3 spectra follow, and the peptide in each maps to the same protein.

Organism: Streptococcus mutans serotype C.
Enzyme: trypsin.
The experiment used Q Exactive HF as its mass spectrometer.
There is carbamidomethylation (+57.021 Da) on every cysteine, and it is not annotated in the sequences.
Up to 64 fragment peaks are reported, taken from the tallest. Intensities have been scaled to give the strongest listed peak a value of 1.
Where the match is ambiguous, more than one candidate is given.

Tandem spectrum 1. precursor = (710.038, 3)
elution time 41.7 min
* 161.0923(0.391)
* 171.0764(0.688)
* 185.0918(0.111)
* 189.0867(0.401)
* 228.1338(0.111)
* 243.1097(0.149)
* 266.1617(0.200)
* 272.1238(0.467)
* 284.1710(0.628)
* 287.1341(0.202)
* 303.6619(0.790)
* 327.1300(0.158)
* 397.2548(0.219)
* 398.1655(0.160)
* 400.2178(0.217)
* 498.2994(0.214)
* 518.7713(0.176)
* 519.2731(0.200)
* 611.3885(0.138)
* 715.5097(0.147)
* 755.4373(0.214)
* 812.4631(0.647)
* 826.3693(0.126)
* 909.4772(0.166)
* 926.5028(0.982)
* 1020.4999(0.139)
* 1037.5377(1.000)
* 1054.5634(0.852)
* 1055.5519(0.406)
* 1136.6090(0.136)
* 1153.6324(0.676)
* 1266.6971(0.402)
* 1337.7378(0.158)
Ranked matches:
1. STTSAQNTALVQNGGSLTLHK (prob. 99%)
Interpreted peaks:
* 161.0923(0.391) <a2>
* 171.0764(0.688) <b2-H2O>
* 185.0918(0.111) <?>
* 189.0867(0.401) <b2>
* 228.1338(0.111) <int. VQ>
* 243.1097(0.149) <int. QN>
* 266.1617(0.200) <y2-H2O>
* 272.1238(0.467) <b3-H2O>
* 284.1710(0.628) <y2>
* 287.1341(0.202) <int. SAQ>
* 303.6619(0.790) <?>
* 327.1300(0.158) <?>
* 397.2548(0.219) <y3>
* 398.1655(0.160) <?>
* 400.2178(0.217) <int. NTAL>
* 498.2994(0.214) <y4>
* 518.7713(0.176) <y10-H2O^2>
* 519.2731(0.200) <y10-NH3^2>
* 611.3885(0.138) <y5>
* 715.5097(0.147) <?>
* 755.4373(0.214) <y7>
* 812.4631(0.647) <y8>
* 826.3693(0.126) <?>
* 909.4772(0.166) <y9-NH3>
* 926.5028(0.982) <y9>
* 1020.4999(0.139) <?>
* 1037.5377(1.000) <y10-NH3>
* 1054.5634(0.852) <y10>
* 1055.5519(0.406) <?>
* 1136.6090(0.136) <y11-NH3>
* 1153.6324(0.676) <y11>
* 1266.6971(0.402) <y12>
* 1337.7378(0.158) <y13>

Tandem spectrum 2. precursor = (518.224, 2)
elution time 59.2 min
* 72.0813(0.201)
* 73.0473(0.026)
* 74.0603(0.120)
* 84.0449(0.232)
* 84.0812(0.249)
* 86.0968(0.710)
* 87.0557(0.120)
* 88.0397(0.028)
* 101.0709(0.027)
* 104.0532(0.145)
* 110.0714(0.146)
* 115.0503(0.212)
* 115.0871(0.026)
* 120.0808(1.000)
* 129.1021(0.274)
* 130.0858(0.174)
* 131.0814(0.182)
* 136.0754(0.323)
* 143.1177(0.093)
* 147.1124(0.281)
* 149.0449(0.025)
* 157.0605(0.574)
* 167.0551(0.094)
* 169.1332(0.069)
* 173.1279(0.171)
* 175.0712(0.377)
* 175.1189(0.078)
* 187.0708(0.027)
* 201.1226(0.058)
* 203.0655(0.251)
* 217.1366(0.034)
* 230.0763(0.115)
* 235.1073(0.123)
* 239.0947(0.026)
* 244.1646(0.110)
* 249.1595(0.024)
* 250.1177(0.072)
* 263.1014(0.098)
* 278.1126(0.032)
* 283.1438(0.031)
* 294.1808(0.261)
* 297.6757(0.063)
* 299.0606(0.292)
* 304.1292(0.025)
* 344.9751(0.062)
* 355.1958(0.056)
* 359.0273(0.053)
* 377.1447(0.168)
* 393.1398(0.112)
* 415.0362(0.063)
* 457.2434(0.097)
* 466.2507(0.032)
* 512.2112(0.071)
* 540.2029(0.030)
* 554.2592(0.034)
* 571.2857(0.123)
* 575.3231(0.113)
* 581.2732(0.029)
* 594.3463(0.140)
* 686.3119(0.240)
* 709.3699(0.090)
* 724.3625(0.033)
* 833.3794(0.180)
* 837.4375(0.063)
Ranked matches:
1. SDFDNYFK (prob. 99%)
Interpreted peaks:
* 72.0813(0.201) <?>
* 73.0473(0.026) <?>
* 74.0603(0.120) <?>
* 84.0449(0.232) <?>
* 84.0812(0.249) <imm(K-NH3)>
* 86.0968(0.710) <?>
* 87.0557(0.120) <imm(N)>
* 88.0397(0.028) <imm(D)>
* 101.0709(0.027) <?>
* 104.0532(0.145) <?>
* 110.0714(0.146) <?>
* 115.0503(0.212) <?>
* 115.0871(0.026) <?>
* 120.0808(1.000) <imm(F)>
* 129.1021(0.274) <y1-H2O>
* 130.0858(0.174) <y1-NH3>
* 131.0814(0.182) <?>
* 136.0754(0.323) <imm(Y)>
* 143.1177(0.093) <?>
* 147.1124(0.281) <y1>
* 149.0449(0.025) <?>
* 157.0605(0.574) <?>
* 167.0551(0.094) <?>
* 169.1332(0.069) <?>
* 173.1279(0.171) <?>
* 175.0712(0.377) <a2>
* 175.1189(0.078) <?>
* 187.0708(0.027) <?>
* 201.1226(0.058) <?>
* 203.0655(0.251) <b2>
* 217.1366(0.034) <?>
* 230.0763(0.115) <?>
* 235.1073(0.123) <?>
* 239.0947(0.026) <?>
* 244.1646(0.110) <?>
* 249.1595(0.024) <?>
* 250.1177(0.072) <?>
* 263.1014(0.098) <?>
* 278.1126(0.032) <?>
* 283.1438(0.031) <?>
* 294.1808(0.261) <y2>
* 297.6757(0.063) <?>
* 299.0606(0.292) <?>
* 304.1292(0.025) <?>
* 344.9751(0.062) <?>
* 355.1958(0.056) <?>
* 359.0273(0.053) <?>
* 377.1447(0.168) <int. FDN>
* 393.1398(0.112) <int. DNY>
* 415.0362(0.063) <?>
* 457.2434(0.097) <y3>
* 466.2507(0.032) <?>
* 512.2112(0.071) <?>
* 540.2029(0.030) <?>
* 554.2592(0.034) <y4-NH3>
* 571.2857(0.123) <y4>
* 575.3231(0.113) <?>
* 581.2732(0.029) <?>
* 594.3463(0.140) <?>
* 686.3119(0.240) <y5>
* 709.3699(0.090) <?>
* 724.3625(0.033) <?>
* 833.3794(0.180) <y6>
* 837.4375(0.063) <?>

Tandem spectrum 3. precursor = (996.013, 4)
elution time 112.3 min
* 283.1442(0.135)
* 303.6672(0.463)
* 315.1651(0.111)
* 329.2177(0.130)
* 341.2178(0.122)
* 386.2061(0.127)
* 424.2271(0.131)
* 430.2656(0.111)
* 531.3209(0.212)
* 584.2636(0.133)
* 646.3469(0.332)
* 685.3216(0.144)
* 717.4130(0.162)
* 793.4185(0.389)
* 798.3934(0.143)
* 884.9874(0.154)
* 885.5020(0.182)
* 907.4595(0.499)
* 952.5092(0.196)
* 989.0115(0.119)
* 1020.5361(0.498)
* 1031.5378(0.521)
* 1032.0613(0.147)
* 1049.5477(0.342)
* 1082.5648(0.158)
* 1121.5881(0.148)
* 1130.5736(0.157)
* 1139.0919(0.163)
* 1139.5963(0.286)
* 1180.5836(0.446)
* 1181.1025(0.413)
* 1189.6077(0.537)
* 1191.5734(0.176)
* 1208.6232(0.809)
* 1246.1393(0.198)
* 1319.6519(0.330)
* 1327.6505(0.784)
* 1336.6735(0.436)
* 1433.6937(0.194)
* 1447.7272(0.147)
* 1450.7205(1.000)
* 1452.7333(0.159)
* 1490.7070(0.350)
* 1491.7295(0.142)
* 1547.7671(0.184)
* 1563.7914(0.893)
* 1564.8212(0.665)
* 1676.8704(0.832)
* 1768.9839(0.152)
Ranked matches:
1. SKLTSSITSGSMFYLTNTSANIILNQSTLNFDANKAK (prob. 99%)
Interpreted peaks:
* 283.1442(0.135) <?>
* 303.6672(0.463) <?>
* 315.1651(0.111) <y6-NH3^2>
* 329.2177(0.130) <b3>
* 341.2178(0.122) <int. NII>
* 386.2061(0.127) <?>
* 424.2271(0.131) <?>
* 430.2656(0.111) <b4>
* 531.3209(0.212) <y5>
* 584.2636(0.133) <?>
* 646.3469(0.332) <y6>
* 685.3216(0.144) <?>
* 717.4130(0.162) <b7>
* 793.4185(0.389) <y7>
* 798.3934(0.143) <?>
* 884.9874(0.154) <?>
* 885.5020(0.182) <?>
* 907.4595(0.499) <y8>
* 952.5092(0.196) <y17^2>
* 989.0115(0.119) <?>
* 1020.5361(0.498) <y9>
* 1031.5378(0.521) <y19^2>
* 1032.0613(0.147) <?>
* 1049.5477(0.342) <b11>
* 1082.5648(0.158) <?>
* 1121.5881(0.148) <y10>
* 1130.5736(0.157) <y21-NH3^2>
* 1139.0919(0.163) <y21^2>
* 1139.5963(0.286) <y21^2+i>
* 1180.5836(0.446) <b12>
* 1181.1025(0.413) <y22-NH3^2>
* 1189.6077(0.537) <y22^2>
* 1191.5734(0.176) <y11-NH3>
* 1208.6232(0.809) <y11>
* 1246.1393(0.198) <y23^2>
* 1319.6519(0.330) <y12-NH3>
* 1327.6505(0.784) <b13>
* 1336.6735(0.436) <y12>
* 1433.6937(0.194) <y13-NH3>
* 1447.7272(0.147) <?>
* 1450.7205(1.000) <y13>
* 1452.7333(0.159) <?>
* 1490.7070(0.350) <b14>
* 1491.7295(0.142) <?>
* 1547.7671(0.184) <?>
* 1563.7914(0.893) <y14>
* 1564.8212(0.665) <?>
* 1676.8704(0.832) <y15>
* 1768.9839(0.152) <?>

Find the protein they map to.
Adhesin (IGS65_004350, A0AAX1K4J4).

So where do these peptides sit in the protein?
STTSAQNTALVQNGGSLTLHK (82-102), SKLTSSITSGSMFYLTNTSANIILNQSTLNFDANKAK (306-342), SDFDNYFK (497-504).

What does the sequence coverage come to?
66 of 518 residues, which is 13%.